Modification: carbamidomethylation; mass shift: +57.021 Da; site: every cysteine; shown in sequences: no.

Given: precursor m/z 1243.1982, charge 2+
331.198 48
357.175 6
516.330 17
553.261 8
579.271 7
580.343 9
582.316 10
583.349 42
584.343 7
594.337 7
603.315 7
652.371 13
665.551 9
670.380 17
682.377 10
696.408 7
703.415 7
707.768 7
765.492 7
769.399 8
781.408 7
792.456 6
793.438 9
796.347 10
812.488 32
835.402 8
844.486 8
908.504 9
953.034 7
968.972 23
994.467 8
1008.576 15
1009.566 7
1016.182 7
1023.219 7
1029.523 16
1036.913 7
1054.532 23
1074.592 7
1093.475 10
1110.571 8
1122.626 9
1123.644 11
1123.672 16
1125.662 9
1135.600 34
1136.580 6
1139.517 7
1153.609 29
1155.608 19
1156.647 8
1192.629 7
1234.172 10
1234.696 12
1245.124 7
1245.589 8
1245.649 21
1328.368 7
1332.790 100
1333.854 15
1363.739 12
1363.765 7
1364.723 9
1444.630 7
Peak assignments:
m/z 331.198: y3 +PSK
m/z 812.488: y8
m/z 1332.790: y13
m/z 908.504: y18^2
m/z 1008.576: y20^2 +IS
m/z 583.349: b5
m/z 670.380: b6 +S
m/z 1054.532: b10
m/z 1153.609: b11 +V
m/z 1363.739: b13 +PL
m/z 652.371: b6-H2O
m/z 1135.600: b11-H2O
m/z 1136.580: b11-NH3
m/z 1234.172: prec-H2O^2
m/z 1234.696: prec-NH3^2
Best hit: NLLEISGPETVPLPNVPSIALPSK
Match confidence: fairly high, 90%
PTMs: none; Precursor error: -0.8 ppm; Bonds covered: 8 of 23; Organism: Homo sapiens; Residues the ladder does not order: N1-E4, G7-T10, P12-L13, P14-V16, P17-L21, P22-K24

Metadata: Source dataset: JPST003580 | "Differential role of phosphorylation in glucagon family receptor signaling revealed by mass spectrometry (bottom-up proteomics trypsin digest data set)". Species of origin: Homo sapiens. Conditions of this sample: strain: FreeStyle 293-F; material: cells; treatment: glucagon (1-29); dose: 1 µM; time: 10 min. Protein digestion was performed with trypsin.